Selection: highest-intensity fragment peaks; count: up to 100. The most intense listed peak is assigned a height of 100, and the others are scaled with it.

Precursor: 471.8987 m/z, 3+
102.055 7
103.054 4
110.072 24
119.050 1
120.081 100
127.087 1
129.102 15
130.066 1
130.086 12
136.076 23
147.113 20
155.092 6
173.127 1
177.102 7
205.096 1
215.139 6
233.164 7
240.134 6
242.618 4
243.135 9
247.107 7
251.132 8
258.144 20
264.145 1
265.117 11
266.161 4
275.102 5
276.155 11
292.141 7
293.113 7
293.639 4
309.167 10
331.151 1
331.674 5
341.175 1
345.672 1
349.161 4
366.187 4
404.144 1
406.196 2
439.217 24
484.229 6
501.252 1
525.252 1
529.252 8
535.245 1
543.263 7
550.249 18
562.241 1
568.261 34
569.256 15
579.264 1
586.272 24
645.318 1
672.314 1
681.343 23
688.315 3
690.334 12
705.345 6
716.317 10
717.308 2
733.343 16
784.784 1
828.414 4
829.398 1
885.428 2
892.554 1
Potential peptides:
#1 [Carbamyl]-HKGYGFIEYEK 0.99
PTMs: carbamylation on the N-terminus
Precursor error: +1.3 ppm
Explained intensity: 80%
Precursor neutral mass: 1412.674 Da
Stretches of unproven order: H1-K2
Assigned peaks: 120.081 (F immonium), 568.261 (y4), 110.072 (H immonium), 586.272 (b5), 439.217 (y3), 136.076 (Y immonium), 681.343 (y5), 147.113 (y1), 258.144 (y2-H2O), 550.249 (y4-H2O), 733.343 (b6), 129.102 (y1-H2O), 130.086 (y1-NH3), 265.117 (int(EY-CO)), 276.155 (y2), 716.317 (b6-NH3), 309.167 (b2), 243.135 (int(IE)), 529.252 (b4), 102.055 (E immonium), 293.113 (int(EY)), 177.102 (int(GF-CO)), 292.141 (b2-NH3), 215.139 (int(IE-CO)), 705.345 (a6), 275.102 (int(EY-H2O)), 349.161 (b3-NH3), 293.639 (b5++), 828.414 (y6), 366.187 (b3), 406.196 (y6-NH3++), 885.428 (y7), 829.398 (b7-NH3), 130.066 (y2-NH3++), 205.096 (int(GF)), 341.175 (y5++)

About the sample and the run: The specimen is from Homo sapiens. The sample: strain: LoVo. Proteolysis: trypsin. Note that fragmentation was by HCD.